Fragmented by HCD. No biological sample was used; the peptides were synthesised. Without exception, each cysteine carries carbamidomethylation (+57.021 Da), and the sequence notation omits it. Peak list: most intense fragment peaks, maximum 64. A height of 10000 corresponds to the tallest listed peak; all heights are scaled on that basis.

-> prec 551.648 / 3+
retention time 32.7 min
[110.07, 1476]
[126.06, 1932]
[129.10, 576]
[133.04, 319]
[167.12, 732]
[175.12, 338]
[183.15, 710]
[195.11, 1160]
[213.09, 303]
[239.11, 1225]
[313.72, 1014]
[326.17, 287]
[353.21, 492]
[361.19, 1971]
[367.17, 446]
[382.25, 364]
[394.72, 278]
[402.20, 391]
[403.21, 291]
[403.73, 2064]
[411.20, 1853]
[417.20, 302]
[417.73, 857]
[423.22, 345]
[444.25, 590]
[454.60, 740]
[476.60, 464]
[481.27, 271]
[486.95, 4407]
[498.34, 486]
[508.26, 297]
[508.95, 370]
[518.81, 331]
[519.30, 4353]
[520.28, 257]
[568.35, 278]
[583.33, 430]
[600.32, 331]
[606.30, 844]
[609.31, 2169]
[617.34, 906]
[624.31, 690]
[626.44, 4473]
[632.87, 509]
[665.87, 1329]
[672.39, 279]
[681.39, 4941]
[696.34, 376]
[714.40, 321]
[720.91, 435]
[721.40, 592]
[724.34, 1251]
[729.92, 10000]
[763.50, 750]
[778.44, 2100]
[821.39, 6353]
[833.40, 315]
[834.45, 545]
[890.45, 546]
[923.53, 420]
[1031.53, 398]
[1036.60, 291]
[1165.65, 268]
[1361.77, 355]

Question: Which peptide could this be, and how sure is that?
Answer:
#1 PPPPVELCHPLRLK - 99%

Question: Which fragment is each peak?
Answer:
imm(H)	110.07
y1-H2O	129.10
imm(C(cam))	133.04
a2	167.12
b2	195.11
y5²⁺	313.72
int. PVE	326.17
y6²⁺	382.25
int. PPVE	423.22
y11³⁺	454.60
y12³⁺	486.95
y8²⁺	518.81
y13³⁺	519.30
int. PPPVE	520.28
y9²⁺	583.33
y5	626.44
y10²⁺	632.87
y11-H2O²⁺	672.39
y11²⁺	681.39
int. PPVELC	696.34
y12-H2O²⁺	720.91
y12-NH3²⁺	721.40
y12²⁺	729.92
y6	763.50
y13²⁺	778.44
b8	890.45
y7	923.53
y8	1036.60
y9	1165.65
y11	1361.77